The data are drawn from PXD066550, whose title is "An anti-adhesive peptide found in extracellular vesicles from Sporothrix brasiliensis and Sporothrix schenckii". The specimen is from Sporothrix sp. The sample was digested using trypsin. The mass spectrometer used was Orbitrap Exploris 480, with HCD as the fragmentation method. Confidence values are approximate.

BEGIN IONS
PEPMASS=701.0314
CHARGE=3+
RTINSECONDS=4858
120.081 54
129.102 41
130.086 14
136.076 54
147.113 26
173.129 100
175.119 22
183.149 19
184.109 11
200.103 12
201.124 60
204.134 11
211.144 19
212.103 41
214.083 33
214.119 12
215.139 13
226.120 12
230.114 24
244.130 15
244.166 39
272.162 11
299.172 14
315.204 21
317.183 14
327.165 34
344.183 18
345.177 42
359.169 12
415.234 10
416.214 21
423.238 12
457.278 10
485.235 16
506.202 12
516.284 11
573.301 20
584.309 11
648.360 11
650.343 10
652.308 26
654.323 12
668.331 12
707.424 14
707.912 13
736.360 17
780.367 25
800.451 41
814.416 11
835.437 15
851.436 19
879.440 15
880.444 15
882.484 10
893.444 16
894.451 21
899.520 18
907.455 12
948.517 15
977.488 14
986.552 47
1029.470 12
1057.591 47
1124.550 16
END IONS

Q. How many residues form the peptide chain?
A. The peptide is 21 residues long.

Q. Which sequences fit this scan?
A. SLAQSGDFPHLLVYGPSGAGK
Est. probability: 0.99
Runners-up: none

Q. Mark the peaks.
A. 120.08 = Imm-F; 129.10 = y1-H2O; 130.09 = y1-NH3; 136.08 = Imm-Y; 147.11 = y1; 173.13 = a2; 201.12 = b2; 204.13 = y2; 244.17 = a3; 272.16 = b3; 516.28 = y6; 573.30 = y7; 648.36 = y13++; 736.36 = y8; 835.44 = y9; 851.44 = y17++; 948.52 = y10

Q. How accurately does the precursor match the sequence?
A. Expected m/z 701.0286; deviation +4.0 ppm.

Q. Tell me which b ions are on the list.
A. b2 and b3.